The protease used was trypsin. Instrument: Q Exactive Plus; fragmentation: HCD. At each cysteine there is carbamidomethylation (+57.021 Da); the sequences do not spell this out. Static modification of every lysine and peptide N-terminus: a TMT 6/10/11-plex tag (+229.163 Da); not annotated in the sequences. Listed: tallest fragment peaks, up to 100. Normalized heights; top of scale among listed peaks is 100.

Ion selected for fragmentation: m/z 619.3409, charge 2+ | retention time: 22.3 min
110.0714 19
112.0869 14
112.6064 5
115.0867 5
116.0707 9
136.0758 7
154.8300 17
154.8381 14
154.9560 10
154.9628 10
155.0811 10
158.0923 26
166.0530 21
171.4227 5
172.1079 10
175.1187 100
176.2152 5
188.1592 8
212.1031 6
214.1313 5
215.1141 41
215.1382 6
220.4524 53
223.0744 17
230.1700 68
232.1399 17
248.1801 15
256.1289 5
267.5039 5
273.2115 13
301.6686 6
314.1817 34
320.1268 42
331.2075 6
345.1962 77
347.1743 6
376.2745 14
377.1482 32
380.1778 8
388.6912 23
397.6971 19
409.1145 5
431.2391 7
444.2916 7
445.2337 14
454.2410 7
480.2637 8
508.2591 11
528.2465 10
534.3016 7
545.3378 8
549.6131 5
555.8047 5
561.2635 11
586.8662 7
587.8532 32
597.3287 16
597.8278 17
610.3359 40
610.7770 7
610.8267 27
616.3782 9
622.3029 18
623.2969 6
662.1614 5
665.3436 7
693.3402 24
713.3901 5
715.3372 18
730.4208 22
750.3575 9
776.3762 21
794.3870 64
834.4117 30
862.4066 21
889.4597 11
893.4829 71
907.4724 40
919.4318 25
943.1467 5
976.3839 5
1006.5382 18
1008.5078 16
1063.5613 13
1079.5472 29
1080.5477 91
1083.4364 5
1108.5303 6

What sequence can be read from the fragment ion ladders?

The neutral mass calculated from the precursor m/z 619.3409 and charge 2+ is 1236.667 Da.

y series | from C-terminus | start H2O + H+ (19.018):
y1 175.1187: +156.1009 = R
y2 232.1399: +57.0212 = G
y3 331.2075: +99.0676 = V
y4 444.2916: +113.0841 = L/I
y5 545.3378: +101.0462 = T
y6 616.3782: +71.0404 = A
y7 730.4208: +114.0426 = N
y8 893.4829: +163.0621 = Y
From the final y ion to the whole peptide (MH+): 344.19 = D with the terminal +229.16

Start at 1.007 (a proton) and follow the b series from the N-terminus:
b1 345.1962: +344.1889 = D with the terminal +229.16
b2 508.2591: +163.0629 = Y
b3 622.3029: +114.0438 = N
b4 693.3402: +71.0373 = A
b5 794.3870: +101.0468 = T
b6 907.4724: +113.0854 = L/I
b7 1006.5382: +99.0658 = V
b8 1063.5613: +57.0231 = G
Interval from the last b ion to the full peptide (MH+ less H2O): 156.10 = R

It matches DYNATIVGR, which is 1236.667 Da by calculation. Caveat: nothing in these steps tells L from I.

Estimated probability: 99%
Annotated peaks:
immonium R-NH3	112.0869
immonium Y	136.0758
y1-NH3	158.0923
y1	175.1187
y2-H2O	214.1313
y2-NH3	215.1141
int TI	215.1382
cleaved tag	230.1700
y2	232.1399
y3-NH3	314.1817
y3	331.2075
b1	345.1962
y4	444.2916
a2	480.2637
b2	508.2591
y5	545.3378
p-H2O(2+)	610.3359
p-NH3(2+)	610.8267
y6	616.3782
b3	622.3029
a4	665.3436
b4	693.3402
y7-NH3	713.3901
y7	730.4208
b5-H2O	776.3762
b5	794.3870
b6-H2O	889.4597
y8	893.4829
b6	907.4724
b7	1006.5382
b8	1063.5613